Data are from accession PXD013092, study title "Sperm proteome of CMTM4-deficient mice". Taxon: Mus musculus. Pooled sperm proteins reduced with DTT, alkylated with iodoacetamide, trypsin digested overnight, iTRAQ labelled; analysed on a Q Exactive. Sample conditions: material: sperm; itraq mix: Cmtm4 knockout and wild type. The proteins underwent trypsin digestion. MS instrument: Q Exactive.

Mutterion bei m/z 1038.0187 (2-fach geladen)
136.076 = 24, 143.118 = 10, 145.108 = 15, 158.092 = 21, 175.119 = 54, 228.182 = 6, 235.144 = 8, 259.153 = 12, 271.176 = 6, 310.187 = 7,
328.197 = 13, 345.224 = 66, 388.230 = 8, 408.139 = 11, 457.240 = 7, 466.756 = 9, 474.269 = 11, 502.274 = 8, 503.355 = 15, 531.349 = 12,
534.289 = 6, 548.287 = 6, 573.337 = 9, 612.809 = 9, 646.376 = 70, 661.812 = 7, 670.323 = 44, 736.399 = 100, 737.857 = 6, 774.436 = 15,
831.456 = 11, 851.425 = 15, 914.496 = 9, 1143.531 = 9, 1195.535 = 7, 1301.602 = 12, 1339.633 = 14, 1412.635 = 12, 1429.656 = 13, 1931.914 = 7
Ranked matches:
- (+144.10)-NK(+144.10)DQGTYEDYVEGLR (99%)
PTMs: an iTRAQ 4-plex tag on the N-terminus and an iTRAQ 4-plex tag on K2; Formula: C84[13C]6H139N23[15N]2O31; Theoretical neutral mass: 2074.0211 Da; Share of listed intensity explained: 90%; Cleavages seen: 13 of 14; Neutral mass: 2074.023 Da
Annotation:
136.076 = 24 (imm Y), 143.118 = 10 (n/a), 145.108 = 15 (intact tag), 158.092 = 21 (y1-NH3), 175.119 = 54 (y1), 228.182 = 6 (n/a), 235.144 = 8 (n/a), 259.153 = 12 (b1), 271.176 = 6 (y2-NH3), 310.187 = 7 (n/a),
328.197 = 13 (y3-NH3), 345.224 = 66 (y3), 388.230 = 8 (internal K(+144.10)D), 408.139 = 11 (internal YED), 457.240 = 7 (y4-NH3), 466.756 = 9 (n/a), 474.269 = 11 (y4), 502.274 = 8 (n/a), 503.355 = 15 (a2), 531.349 = 12 (b2),
534.289 = 6 (n/a), 548.287 = 6 (b7(2+)), 573.337 = 9 (y5), 612.809 = 9 (b8(2+)), 646.376 = 70 (b3), 661.812 = 7 (b9-NH3(2+)), 670.323 = 44 (b9(2+)), 736.399 = 100 (y6), 737.857 = 6 (n/a), 774.436 = 15 (b4),
831.456 = 11 (b5), 851.425 = 15 (y7), 914.496 = 9 (b6-H2O), 1143.531 = 9 (y9), 1195.535 = 7 (n/a), 1301.602 = 12 (y11), 1339.633 = 14 (b9), 1412.635 = 12 (y12-NH3), 1429.656 = 13 (y12), 1931.914 = 7 (n/a)